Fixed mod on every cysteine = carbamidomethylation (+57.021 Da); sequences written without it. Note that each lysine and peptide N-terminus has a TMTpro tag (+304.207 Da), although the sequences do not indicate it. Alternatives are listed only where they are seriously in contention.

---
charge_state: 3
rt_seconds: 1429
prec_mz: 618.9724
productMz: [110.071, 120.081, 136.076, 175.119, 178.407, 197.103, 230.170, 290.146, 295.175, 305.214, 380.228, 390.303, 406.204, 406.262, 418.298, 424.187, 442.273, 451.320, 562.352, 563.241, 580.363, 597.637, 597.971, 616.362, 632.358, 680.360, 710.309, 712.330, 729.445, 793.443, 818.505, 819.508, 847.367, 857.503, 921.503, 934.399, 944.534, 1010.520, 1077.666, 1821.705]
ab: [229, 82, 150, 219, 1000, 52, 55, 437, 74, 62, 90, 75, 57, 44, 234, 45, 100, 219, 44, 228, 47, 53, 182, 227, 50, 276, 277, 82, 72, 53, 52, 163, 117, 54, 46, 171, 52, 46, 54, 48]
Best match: LM[Oxidation]DLQSHFGTDDR
Confidence in the match: 99%
Other possibilities: nothing close
Molecular formula: C72[13C]7H124N20[15N]2O27S; Precursor mass error: +2.8 ppm; Intensity explained: 54%; Bond coverage: 9 of 12; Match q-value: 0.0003; Protein: Nucleolar protein 8 (NOL8, Q76FK4); Position in protein: 866-878; Protein's organism: Homo sapiens; Precursor neutral mass: 1853.895 Da
Assignments:
290.15	y2
710.31	y6
680.36	b3
418.30	b1
110.07	immonium H
563.24	y5
616.36	b3-CH4SO
175.12	y1
934.40	y8
847.37	y7
120.08	immonium F
390.30	a1
729.45	b4-CH4SO
305.21	intact tag
857.50	b5-CH4SO
597.64	precursor-CH4SO+++
793.44	b4
944.53	b6-CH4SO
921.50	b5
424.19	y7++

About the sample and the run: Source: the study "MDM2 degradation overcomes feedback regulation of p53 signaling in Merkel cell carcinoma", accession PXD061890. In terms of species, the sample is from Homo sapiens. Enzyme: trypsin. Instrument = Orbitrap Fusion Lumos; fragmentation = HCD.